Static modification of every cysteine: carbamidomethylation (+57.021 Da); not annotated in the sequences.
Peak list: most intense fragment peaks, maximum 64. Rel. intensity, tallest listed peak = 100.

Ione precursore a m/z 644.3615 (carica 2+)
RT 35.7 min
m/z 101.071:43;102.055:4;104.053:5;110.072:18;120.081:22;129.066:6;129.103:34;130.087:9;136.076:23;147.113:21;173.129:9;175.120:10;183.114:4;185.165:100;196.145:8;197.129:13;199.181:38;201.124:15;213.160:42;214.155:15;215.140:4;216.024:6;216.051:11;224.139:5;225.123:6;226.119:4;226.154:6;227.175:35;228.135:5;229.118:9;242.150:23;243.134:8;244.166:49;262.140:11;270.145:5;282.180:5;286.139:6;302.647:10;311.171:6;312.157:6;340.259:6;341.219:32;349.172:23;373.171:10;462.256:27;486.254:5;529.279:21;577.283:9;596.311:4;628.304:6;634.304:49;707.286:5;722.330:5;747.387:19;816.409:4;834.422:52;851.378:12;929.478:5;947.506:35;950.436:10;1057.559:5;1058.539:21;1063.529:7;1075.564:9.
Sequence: VIQLSLGDLSDK
Confidence: confident
Mods: none
Elemental formula: C56H98N14O20
Theoretical neutral mass: 1286.7082 Da
Mass error: +0.2 ppm
Share of listed intensity explained: 63%
Cleavages seen: 10 of 11
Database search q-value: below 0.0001
Source protein: Small ribosomal subunit protein eS1 (EmuJ_001011600, A0A068YJF4)
Position in protein: 76-87
Species: Echinococcus multilocularis
Residues the ladder does not order: V1-I2
Fragment ions: imm Q = 101.071, y1-H2O = 129.103, y1-NH3 = 130.087, y1 = 147.113, internal-LS-CO = 173.129, internal-LS-H2O = 183.114, a2 = 185.165, internal-LS = 201.124, b2 = 213.160, internal-IQ-CO = 214.155, internal-DL = 229.118, internal-IQ = 242.150, y2 = 262.140, internal-LGD = 286.139, b3 = 341.219, y3 = 349.172, internal-SLGD = 373.171, y4 = 462.256, y10-H2O(2+) = 529.279, y5 = 577.283, y6 = 634.304, y7 = 747.387, y8-H2O = 816.409, y8 = 834.422, y9 = 947.506, y10-H2O = 1057.559, y10-NH3 = 1058.539, y10 = 1075.564

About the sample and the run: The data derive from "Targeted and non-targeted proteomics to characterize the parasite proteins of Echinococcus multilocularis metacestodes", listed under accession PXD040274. Organism: Echinococcus multilocularis. Proteins were cut into peptides with trypsin. Fragmentation | HCD.